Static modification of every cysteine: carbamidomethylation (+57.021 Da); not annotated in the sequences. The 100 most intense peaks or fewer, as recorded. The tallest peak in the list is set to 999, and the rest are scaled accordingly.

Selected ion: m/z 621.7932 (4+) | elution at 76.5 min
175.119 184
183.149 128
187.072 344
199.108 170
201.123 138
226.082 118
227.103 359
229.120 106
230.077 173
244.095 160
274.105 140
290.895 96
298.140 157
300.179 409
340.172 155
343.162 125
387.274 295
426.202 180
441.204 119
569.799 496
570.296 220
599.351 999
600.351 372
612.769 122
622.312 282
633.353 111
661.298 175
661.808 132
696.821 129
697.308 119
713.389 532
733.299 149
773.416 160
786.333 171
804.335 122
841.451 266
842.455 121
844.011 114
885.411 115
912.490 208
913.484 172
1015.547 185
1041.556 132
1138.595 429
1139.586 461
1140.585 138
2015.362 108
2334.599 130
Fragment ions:
175.119  y1
187.072  b2
199.108  int EP-CO
201.123  int VE-CO
226.082  int EN-H2O
227.103  int EP
229.120  int VE
244.095  int EN
274.105  b3
298.140  int PEA
300.179  y5²⁺
343.162  int VEN
387.274  y3
426.202  int PEAQ
569.799  y10²⁺
570.296  y10²⁺ isotope
599.351  y5
600.351  y5 isotope
713.389  y6
733.299  b8
786.333  b9-H2O
804.335  b9
841.451  y7
842.455  y7 isotope
912.490  y8
1138.595  y10
Likeliest peptide: DASSTAAEAAVENEPEAQNPDVIR [90%]
PTMs: none
Precursor mass error: +1.0 ppm
Bonds covered: 11 of 23
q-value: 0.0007
Protein: Uncharacterized protein (RvY_03751, A0A1D1UYJ3)
Organism: Ramazzottius varieornatus
Observed mass: 2483.144 Da

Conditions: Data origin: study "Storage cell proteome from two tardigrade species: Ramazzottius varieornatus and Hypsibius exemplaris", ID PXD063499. The study's record names Ramazzottius varieornatus and Hypsibius exemplaris. Conditions of this sample: material: storage cells; treatment: starved 48 h. Digestion enzyme: trypsin. Fragmentation by HCD; spectra measured on Orbitrap Exploris 480.